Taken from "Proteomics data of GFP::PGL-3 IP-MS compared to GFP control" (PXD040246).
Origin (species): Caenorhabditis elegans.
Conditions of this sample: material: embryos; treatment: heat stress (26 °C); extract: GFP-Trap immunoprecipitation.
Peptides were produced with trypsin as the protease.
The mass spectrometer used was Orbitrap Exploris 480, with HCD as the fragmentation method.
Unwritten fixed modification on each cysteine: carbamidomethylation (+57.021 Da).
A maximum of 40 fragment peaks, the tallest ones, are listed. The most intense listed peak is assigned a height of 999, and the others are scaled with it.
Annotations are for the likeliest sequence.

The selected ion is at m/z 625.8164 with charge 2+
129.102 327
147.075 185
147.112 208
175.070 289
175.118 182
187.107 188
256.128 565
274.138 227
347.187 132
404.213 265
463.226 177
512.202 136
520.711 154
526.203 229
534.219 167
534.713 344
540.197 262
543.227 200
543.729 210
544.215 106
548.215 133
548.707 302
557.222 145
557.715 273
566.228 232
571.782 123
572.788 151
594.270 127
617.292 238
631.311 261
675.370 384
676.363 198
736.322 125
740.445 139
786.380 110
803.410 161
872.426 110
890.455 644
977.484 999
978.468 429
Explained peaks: y1 +K at 147.112, y3 +AE at 347.187, y4 +G at 404.213, y7 +GTI at 675.370, y8 +Q at 803.410, y9 +S at 890.455, y10 +S at 977.484, b2 +SS at 175.070, b3 +V at 274.138, y1-H2O at 129.102, b3-H2O at 256.128, a2 at 147.075, prec-NH3++ at 617.292, internal SV at 187.107
Possible identities: {"SSVSSQGTIGAEK": "secure"}
Molecular formula: C50H87N15O22
Theoretical neutral mass: 1249.6150 Da
Precursor mass error: +2.6 ppm
Share of listed intensity explained: 49%
Backbone bonds with an ion: 8 of 12
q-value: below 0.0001
From protein: Protein transport protein sec16 (sec-16a.2, H2KZQ8)
Location: 432-444
Taxon: Caenorhabditis elegans
Observed mass: 1249.618 Da
Stretches of unproven order: G7-I9, A11-E12